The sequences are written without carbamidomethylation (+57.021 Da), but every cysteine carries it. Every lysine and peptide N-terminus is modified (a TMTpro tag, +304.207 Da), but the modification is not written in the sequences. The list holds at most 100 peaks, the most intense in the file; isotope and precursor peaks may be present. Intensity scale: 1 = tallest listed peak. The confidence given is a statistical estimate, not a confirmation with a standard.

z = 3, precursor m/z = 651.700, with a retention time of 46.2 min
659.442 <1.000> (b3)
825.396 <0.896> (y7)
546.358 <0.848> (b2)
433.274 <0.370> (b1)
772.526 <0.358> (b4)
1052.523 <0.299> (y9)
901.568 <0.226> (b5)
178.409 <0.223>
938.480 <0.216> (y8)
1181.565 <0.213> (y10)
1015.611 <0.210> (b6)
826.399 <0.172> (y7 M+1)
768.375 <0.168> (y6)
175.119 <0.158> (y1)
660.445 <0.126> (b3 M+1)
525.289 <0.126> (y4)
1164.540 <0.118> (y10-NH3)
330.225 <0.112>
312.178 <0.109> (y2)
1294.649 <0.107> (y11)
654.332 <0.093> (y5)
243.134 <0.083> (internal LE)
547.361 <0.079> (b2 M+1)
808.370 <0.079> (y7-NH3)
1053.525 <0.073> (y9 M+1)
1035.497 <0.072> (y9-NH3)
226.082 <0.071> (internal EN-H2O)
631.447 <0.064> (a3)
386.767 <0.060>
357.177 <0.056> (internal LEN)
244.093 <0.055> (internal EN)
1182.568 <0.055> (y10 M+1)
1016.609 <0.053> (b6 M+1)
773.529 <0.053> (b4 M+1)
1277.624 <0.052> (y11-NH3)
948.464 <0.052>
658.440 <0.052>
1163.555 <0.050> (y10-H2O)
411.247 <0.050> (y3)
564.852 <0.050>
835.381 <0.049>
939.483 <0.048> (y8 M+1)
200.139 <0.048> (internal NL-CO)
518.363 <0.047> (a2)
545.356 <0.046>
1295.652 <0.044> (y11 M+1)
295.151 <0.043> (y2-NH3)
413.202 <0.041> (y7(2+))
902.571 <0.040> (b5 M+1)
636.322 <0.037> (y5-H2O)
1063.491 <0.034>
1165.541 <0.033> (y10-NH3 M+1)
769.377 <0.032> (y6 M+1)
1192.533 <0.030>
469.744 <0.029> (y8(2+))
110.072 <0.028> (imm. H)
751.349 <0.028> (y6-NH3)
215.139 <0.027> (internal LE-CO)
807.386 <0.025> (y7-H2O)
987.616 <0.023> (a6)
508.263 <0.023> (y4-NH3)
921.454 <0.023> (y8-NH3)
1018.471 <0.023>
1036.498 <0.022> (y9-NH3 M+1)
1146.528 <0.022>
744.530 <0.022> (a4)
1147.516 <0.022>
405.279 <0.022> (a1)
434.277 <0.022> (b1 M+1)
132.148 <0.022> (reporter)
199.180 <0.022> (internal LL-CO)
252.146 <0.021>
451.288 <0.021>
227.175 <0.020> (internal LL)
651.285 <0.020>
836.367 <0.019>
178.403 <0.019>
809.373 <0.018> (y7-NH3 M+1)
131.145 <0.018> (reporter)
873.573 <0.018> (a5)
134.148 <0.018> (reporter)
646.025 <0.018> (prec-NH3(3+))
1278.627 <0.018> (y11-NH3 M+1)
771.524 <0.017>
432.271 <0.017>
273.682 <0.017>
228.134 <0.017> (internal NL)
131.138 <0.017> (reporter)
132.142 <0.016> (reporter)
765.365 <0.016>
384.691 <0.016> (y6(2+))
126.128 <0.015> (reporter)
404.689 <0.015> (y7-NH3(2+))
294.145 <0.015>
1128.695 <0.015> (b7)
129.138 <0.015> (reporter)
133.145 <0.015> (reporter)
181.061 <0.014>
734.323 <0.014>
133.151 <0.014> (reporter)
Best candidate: QLLLENLGNENVHR 99%
Modified residues: only the fixed ones
Chemical formula: C78[13C]7H142N24[15N]2O26
Calculated monoisotopic mass: 1952.0764 Da
Share of listed intensity explained: 89%
Bonds covered: 13 of 13
Source protein: Importin subunit beta-1 (KPNB1, Q14974)
Position in protein: 694-707
Precursor neutral mass: 1952.078 Da

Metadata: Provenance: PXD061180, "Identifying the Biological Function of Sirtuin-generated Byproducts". Species of origin: Homo sapiens. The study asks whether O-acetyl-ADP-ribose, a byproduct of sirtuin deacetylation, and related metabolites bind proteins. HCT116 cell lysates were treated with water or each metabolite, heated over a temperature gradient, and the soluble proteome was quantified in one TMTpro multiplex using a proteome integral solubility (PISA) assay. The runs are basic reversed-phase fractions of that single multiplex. Sample conditions: strain: HCT116; material: cell lysate; extract: soluble fraction after 48-58 °C heat gradient; multiplexed treatments: water control, O-acetyl-ADP-ribose, ADP-ribose, nicotinamide, NAD, AMP (1 mM each). Enzyme: trypsin. Mass spectrometer Orbitrap Fusion Lumos, fragmentation HCD.